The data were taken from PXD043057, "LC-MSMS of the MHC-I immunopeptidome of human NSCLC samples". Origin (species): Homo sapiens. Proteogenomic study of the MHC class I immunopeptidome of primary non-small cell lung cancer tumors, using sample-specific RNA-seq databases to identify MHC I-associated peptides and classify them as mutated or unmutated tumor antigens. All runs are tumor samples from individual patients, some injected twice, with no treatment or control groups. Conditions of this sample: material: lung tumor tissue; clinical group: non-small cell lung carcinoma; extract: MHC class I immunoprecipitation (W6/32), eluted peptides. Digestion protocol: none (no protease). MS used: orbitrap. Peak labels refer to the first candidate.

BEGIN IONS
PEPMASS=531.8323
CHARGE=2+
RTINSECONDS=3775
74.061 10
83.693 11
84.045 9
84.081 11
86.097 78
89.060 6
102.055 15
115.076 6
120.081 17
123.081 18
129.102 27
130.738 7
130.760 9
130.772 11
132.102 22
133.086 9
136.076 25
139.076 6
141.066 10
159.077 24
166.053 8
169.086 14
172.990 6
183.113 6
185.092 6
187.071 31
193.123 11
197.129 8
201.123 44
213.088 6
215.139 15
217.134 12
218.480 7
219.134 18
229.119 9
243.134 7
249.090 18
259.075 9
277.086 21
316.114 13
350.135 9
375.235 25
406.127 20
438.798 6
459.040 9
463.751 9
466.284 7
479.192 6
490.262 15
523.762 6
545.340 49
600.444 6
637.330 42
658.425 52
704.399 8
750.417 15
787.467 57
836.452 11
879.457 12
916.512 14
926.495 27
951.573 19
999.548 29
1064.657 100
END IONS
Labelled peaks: y1 +I at 132.10; y5 at 600.44; y7(2+) +YI at 438.80; b2 +GE at 187.07; b3 +Y at 350.14; b6 +IKL at 704.40; b8(2+) +KV at 466.28; a2 at 159.08; imm E-18 at 84.05; imm K-17 at 84.08; imm L/I at 86.10; imm E at 102.06; imm Y at 136.08
ID: GEYIKLKVI
Chance of being right: 0.95
Modified residues: none; Chemical formula: C51H87N11O13; Bond coverage: 5 of 8; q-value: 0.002; Source protein: Small ubiquitin-related modifier 1 (SUMO1, P63165); Residues: 19-27; Species: Homo sapiens; Residues the ladder does not order: G1-E2, K5-L6, K7-V8